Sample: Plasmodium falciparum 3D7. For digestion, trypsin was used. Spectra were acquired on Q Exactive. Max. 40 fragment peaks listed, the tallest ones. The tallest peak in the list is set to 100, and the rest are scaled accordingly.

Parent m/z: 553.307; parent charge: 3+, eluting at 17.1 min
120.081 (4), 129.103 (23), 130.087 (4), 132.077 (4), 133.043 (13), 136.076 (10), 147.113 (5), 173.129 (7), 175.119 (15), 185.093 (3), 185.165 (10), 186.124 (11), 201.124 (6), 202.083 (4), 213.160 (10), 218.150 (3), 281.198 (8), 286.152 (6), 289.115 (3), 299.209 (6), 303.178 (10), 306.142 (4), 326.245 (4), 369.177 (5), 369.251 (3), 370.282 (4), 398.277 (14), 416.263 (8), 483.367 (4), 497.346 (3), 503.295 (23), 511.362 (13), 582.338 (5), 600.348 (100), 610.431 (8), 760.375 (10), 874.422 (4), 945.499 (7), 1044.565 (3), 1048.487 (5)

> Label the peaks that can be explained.
y1 at 175.119, y2 at 303.178, y3 at 416.263, y4 at 503.295, y5 at 600.348, y6 at 760.375, y7 at 874.422, y9 at 1048.487, b2 at 186.124, b3 at 299.209, b4 at 398.277, b5 at 511.362, b6 at 610.431, y2-NH3 at 286.152, y5-H2O at 582.338, b3-H2O at 281.198, a4 at 370.282, a5 at 483.367, int. SI-CO at 173.129, int. PS at 185.093, int. LV-CO at 185.165, int. SI at 201.124, int. SN at 202.083, int. LV at 213.160, int. SSN at 289.115, int. LVI at 326.245, imm(C(cam)) at 133.043

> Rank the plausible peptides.
GKLVIVSSNC(cam)PSIQR
Confidence in the match: 99%

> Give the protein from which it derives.
60S ribosomal protein L30e, putative (PF3D7_1019400, Q8IJK8), residues 42 to 56.

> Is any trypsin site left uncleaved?
Count: 1. Location: after K2.

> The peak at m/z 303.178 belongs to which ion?
You are looking at y2 at m/z 303.178, which corresponds to the last 2 residues (QR), charge 1+.